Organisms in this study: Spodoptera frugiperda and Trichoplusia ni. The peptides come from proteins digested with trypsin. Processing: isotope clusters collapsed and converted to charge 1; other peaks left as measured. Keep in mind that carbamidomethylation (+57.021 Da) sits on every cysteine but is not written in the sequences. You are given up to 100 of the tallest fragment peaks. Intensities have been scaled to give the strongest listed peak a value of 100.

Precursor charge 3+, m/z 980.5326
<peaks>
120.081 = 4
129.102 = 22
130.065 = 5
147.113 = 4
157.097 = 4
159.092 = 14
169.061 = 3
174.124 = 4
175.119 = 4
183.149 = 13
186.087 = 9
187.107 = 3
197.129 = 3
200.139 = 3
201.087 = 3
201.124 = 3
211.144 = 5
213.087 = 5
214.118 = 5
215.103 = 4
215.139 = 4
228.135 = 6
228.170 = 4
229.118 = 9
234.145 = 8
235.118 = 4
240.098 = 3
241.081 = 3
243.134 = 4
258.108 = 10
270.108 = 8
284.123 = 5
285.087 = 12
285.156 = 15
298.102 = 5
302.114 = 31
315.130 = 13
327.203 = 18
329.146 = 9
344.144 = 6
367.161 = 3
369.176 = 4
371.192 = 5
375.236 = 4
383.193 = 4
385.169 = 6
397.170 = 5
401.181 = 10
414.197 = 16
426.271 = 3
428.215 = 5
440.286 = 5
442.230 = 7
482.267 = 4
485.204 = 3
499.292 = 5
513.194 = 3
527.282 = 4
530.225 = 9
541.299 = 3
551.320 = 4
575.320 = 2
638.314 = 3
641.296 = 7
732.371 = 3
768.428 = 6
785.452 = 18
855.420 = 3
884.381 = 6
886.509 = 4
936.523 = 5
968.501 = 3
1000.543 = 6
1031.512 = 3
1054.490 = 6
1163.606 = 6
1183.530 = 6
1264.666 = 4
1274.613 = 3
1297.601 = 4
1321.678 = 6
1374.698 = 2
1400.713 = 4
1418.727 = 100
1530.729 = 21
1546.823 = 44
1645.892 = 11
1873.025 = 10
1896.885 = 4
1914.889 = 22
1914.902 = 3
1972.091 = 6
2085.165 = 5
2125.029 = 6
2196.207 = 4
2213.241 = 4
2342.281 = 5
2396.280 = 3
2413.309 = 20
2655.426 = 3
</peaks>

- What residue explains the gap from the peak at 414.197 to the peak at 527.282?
  Difference 113.085, in line with leucine or isoleucine (L/I) (residue mass 113.084).

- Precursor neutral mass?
  Subtract 1.00728 from the m/z and multiply the result by 3: 2938.576 Da.

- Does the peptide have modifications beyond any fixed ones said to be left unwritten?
  No reportable modification.

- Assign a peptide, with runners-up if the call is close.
  #1 VGQEIAEQLVNLVKPGTYNTPLAEVTR [0.99]

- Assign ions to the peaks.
  1418.727 (y13) | 1546.823 (y14) | 129.102 (a2) | 2413.309 (y22) | 327.203 (int LVN) | 785.452 (y7) | 414.197 (b4) | 285.156 (b3) | 315.130 (int GQE) | 183.149 (int PL-CO) | 1645.892 (y15) | 258.108 (int QE) | 1873.025 (y17) | 186.087 (int GQ) | 229.118 (int EV) | 329.146 (int AEQ) | 442.230 (int QEIA) | 1972.091 (y18) | 1321.678 (y12) | 768.428 (y7-NH3) | 228.135 (int NL) | 1000.543 (y9) | 1163.606 (y10) | 371.192 (int QEI) | 428.215 (int GQEI) | 2085.165 (y19) | 211.144 (int PL) | 2342.281 (y21) | 214.118 (int VN) | 440.286 (int LVNL) | 397.170 (b4-NH3) | 157.097 (b2) | 2213.241 (y20) | 175.119 (y1) | 215.139 (int EI-CO) | 243.134 (int EI) | 886.509 (y8) | 375.236 (y3) | 2196.207 (y20-NH3) | 1264.666 (y11) | 527.282 (b5) | 1400.713 (y13-H2O) | 228.170 (int VK) | 968.501 (b9) | 201.124 (int VT) | 2655.426 (y24) | 201.087 (int AE) | 855.420 (b8) | 240.098 (int QE-H2O) | 426.271 (int VNLV) | 200.139 (int NL-CO) | 2396.280 (y22-NH3) | 575.320 (y5)